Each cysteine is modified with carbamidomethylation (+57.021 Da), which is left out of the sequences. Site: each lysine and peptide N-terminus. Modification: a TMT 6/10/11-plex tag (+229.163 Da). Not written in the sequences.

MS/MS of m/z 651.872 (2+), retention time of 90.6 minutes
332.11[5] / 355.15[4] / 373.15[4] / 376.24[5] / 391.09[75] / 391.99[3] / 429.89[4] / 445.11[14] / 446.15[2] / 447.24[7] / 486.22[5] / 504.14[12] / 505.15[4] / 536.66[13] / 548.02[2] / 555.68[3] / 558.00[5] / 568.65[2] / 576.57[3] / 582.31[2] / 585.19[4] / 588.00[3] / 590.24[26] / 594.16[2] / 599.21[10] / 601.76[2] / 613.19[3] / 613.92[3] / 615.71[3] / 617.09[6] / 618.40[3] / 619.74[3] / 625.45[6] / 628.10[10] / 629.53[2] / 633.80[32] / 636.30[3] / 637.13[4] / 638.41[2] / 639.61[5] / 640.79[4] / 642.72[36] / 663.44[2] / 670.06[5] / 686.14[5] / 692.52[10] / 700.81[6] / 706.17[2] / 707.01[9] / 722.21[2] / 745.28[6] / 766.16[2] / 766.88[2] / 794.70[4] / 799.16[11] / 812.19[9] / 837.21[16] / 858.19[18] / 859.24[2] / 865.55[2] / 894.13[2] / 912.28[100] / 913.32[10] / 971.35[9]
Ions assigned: y4 at 391.09, y5 at 504.14, y6 at 617.09, b4 at 686.14, b5 at 799.16, b6 at 912.28, y6-H2O at 599.21, p-H2O 2+ at 642.72, y4 isotope at 391.99, y5 isotope at 505.15, b6 isotope at 913.32
Best match: DVEILLPTSS [good]
Mods: only the fixed ones | Chemical formula: C55[13C]4H100N11[15N]O20 | Calculated mass: 1301.7281 Da | Intensity explained: 47% | Cleavages seen: 3 of 9 | Protein: CTTNBP2 N-terminal-like protein (Cttnbp2nl, Q99LJ0) | Measured neutral mass: 1301.729 Da | Order not shown by the fragments: D1-I4, P7-S10

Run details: The sample originates from Mus musculus. The enzyme used for digestion was trypsin. Dissociation method: CID. The fragment scans are low resolution (about ±0.5 m/z).